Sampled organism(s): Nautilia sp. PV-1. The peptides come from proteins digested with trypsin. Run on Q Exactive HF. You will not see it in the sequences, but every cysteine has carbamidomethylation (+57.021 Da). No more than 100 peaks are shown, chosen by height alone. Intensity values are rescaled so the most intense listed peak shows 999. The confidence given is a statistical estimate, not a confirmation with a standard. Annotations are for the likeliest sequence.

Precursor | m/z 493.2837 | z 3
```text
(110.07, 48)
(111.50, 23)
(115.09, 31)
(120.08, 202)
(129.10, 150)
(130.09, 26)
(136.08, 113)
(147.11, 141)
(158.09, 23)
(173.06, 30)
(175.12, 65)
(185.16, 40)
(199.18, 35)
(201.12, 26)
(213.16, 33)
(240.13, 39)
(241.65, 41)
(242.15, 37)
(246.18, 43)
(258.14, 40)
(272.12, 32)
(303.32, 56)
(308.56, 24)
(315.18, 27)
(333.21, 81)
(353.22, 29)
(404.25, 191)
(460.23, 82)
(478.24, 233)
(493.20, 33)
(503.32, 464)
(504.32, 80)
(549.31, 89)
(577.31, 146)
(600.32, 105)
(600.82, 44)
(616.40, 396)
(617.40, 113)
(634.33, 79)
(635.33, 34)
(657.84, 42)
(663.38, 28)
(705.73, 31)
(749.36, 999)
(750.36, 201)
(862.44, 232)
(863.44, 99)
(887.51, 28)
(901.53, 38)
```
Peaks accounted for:
y1-H2O	129.10
y1-NH3	130.09
immonium Y	136.08
y1	147.11
internal-GD	173.06
internal-IV-CO	185.16
internal-IV	213.16
internal-ASV-H2O	240.13
y2	246.18
internal-ASV	258.14
internal-VGD	272.12
y3	333.21
y4	404.25
b4-H2O	460.23
b4	478.24
y5	503.32
y5 iso1	504.32
a5	549.31
b5	577.31
y6	616.40
y6 iso1	617.40
b6	634.33
b6 iso1	635.33
b7	749.36
b7 iso1	750.36
b8	862.44
b8 iso1	863.44
y9	901.53
Proposed peptides:
* RYASVGDIIVASVK 99%
Modified residues: none | Molecular formula: C66H112N18O20 | Theoretical neutral mass: 1476.8300 Da | Share of listed intensity explained: 81% | Bond coverage: 10 of 13 | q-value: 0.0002 | Protein match: Large ribosomal subunit protein uL14 (rplN, B9L6M3)